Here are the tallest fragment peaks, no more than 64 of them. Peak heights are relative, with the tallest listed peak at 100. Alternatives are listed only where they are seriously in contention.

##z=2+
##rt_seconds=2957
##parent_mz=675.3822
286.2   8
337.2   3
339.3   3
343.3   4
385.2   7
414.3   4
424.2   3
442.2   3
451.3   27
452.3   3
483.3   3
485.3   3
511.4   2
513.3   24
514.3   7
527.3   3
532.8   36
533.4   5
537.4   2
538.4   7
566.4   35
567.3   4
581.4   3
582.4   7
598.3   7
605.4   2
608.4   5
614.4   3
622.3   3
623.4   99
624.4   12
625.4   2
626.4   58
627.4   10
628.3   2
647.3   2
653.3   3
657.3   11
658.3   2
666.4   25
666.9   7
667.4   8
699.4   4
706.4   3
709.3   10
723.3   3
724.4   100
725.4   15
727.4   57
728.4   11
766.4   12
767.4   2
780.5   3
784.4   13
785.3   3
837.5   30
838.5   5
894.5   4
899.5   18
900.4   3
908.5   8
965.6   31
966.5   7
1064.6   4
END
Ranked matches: {"NVEINLESK[+304.2071]": "70%"}
Precursor neutral mass: 1348.750 Da
Identified fragments: 451.3: y1, 538.4: y2, 780.5: y4, 894.5: y5, 343.3: b3, 899.5: b8, 784.4: a7, 452.3: y1 isotope, 900.4: b8 isotope

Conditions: Biological source: Homo sapiens. The sample: strain: Ramos; material: cells; extract: streptavidin enrichment of probe-labelled proteins (protein-directed ABPP); method: TMT multiplex, MS3, Orbitrap; multiplexed conditions: DMSO or competitors FWG-1A, FWG-1B, FWG-2A, FWG-2B (50 µM, 3 h) followed by alkyne probes FWG-3A, FWG-3B, FWG-4A, FWG-4B (10 µM, 1 h); fraction: 04. Peptides were generated by digestion with trypsin. How were the ions fragmented? By CID. MS2 resolution: low (0.5 m/z tolerance).